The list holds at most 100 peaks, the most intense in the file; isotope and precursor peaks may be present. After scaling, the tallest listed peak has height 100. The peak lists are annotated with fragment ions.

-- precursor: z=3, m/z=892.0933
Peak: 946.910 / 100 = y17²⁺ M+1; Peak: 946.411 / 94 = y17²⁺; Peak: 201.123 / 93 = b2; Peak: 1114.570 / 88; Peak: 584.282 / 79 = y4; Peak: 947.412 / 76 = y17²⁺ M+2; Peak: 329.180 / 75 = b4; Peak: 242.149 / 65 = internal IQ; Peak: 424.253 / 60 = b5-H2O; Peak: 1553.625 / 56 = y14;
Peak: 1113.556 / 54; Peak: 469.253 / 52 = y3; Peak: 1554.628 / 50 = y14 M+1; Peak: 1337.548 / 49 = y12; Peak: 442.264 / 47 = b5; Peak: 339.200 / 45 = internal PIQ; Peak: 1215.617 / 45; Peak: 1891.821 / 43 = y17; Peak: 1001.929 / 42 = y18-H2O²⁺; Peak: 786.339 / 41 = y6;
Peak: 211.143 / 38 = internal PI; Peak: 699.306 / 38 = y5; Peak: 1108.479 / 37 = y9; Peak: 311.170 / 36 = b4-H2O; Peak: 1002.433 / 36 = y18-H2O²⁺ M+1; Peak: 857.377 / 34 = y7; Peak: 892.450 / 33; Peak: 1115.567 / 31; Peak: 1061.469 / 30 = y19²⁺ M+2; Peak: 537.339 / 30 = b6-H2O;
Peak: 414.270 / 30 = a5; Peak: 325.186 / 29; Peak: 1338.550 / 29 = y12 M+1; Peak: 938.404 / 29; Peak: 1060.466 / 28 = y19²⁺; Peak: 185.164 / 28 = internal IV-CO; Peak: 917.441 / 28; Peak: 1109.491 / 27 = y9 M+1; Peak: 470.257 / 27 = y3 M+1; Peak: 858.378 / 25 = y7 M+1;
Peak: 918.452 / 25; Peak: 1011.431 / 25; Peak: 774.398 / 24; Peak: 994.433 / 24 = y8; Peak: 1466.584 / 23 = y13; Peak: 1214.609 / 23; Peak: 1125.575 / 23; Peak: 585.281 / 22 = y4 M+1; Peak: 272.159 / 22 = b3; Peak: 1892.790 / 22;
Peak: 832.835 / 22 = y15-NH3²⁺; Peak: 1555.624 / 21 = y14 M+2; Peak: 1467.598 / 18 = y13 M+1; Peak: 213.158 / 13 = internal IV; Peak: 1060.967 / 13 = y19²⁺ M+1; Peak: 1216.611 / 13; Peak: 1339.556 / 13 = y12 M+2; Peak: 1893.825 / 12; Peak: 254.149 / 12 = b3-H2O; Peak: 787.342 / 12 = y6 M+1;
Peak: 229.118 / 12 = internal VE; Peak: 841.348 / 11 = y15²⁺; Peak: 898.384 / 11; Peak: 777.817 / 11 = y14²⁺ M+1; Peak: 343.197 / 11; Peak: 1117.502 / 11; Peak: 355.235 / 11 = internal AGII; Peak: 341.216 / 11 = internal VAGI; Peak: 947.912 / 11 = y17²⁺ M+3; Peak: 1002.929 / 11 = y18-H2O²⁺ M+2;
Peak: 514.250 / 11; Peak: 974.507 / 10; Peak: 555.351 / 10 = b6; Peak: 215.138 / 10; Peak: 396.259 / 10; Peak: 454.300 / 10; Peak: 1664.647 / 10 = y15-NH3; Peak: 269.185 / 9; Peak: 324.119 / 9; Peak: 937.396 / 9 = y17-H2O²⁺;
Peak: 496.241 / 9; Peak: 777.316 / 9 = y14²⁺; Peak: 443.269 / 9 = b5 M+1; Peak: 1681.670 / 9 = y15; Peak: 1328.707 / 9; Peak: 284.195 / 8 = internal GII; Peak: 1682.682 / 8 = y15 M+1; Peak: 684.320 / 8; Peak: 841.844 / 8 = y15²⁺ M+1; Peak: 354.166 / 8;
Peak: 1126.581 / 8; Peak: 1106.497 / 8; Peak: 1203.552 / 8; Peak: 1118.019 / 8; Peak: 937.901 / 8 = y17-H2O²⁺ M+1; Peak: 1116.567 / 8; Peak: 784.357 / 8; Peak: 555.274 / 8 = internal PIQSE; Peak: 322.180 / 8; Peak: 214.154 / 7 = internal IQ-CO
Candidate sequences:
1. TVAGIIVEPIQSEGGDNHASDDFFR [99%]
PTMs: none
Elemental formula: C116H176N32O41
Theoretical neutral mass: 2673.2671 Da
Error: -3.4 ppm
Cleavages seen: 17 of 24
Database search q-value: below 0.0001
Source protein: 4-aminobutyrate aminotransferase, mitochondrial (Abat, P61922)
Protein positions: 286-310
Taxon: Mus musculus
Residues the ladder does not order: T1-V2, V7-E8, P9-I10, G14-D16, F23-R25

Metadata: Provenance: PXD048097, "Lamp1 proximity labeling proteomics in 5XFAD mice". The sample was taken from Mus musculus. Proteins were cut into peptides with trypsin. The peptide ions were fragmented by HCD; the mass spectrometer was Q Exactive.